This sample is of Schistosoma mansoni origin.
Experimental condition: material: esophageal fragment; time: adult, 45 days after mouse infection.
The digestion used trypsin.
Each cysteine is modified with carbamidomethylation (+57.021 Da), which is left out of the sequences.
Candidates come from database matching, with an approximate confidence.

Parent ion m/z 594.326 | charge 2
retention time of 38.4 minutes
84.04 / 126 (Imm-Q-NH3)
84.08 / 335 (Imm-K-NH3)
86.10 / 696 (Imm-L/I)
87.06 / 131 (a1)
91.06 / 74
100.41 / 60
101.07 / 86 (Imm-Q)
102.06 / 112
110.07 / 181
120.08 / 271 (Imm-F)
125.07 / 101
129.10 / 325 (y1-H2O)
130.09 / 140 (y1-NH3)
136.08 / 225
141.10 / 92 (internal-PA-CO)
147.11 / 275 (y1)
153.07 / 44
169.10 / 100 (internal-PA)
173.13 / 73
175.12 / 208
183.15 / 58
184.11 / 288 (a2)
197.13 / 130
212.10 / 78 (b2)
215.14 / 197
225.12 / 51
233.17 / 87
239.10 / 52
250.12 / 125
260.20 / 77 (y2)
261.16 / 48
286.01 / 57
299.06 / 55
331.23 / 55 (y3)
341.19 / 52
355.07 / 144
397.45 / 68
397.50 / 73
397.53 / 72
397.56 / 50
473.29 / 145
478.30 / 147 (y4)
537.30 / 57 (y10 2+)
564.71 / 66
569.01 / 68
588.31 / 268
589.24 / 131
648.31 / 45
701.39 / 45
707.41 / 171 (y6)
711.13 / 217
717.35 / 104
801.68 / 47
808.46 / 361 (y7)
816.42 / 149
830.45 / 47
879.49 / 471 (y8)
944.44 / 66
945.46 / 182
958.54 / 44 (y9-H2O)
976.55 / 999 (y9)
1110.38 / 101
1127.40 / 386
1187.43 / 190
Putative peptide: NPPATTQFALK (almost certain, 99%)
Theoretical neutral mass: 1186.6346 Da
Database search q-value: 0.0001
Species: Schistosoma mansoni
Another precursor seems to contribute: ELEDIDAVQR, 2+, precursor 594.30. Ions: 175.12 -> y1, 473.29 -> y4, 588.31 -> y5, 701.39 -> y6, 816.42 -> y7, 945.46 -> y8